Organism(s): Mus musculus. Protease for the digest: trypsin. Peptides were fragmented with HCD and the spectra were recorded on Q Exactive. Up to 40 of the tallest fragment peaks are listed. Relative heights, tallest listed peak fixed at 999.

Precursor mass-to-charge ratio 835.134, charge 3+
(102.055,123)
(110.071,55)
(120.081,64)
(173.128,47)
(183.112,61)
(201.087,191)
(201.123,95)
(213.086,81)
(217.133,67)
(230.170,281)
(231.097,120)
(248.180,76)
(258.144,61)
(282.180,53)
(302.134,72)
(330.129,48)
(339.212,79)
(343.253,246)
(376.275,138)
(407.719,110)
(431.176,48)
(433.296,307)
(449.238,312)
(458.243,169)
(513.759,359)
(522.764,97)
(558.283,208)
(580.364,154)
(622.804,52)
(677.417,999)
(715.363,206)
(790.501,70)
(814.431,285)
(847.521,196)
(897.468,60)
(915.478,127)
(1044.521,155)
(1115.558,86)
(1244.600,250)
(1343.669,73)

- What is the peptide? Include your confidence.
  (+229.16)-IPC(+57.02)DVTEAEVISLGLPFGK(+229.16) (99%)

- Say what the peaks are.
  102.055	immonium E
120.081	immonium F
173.128	internal VT-CO
183.112	internal VT-H2O
201.087	internal EA
201.123	internal VT
213.086	internal TE-H2O
230.170	tag ion
231.097	internal TE
258.144	internal SLG
302.134	internal TEA
330.129	internal EAE
339.212	y4^2
343.253	b1
376.275	y1
431.176	internal TEAE
433.296	y2
580.364	y3
677.417	y4
715.363	b4
790.501	y5
814.431	b5
847.521	y6
897.468	b6-H2O
915.478	b6
1044.521	b7
1115.558	b8
1244.600	b9
1343.669	b10

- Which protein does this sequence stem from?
  Polypyrimidine tract-binding protein 3 (Ptbp3, Q8BHD7), residues 37 to 55.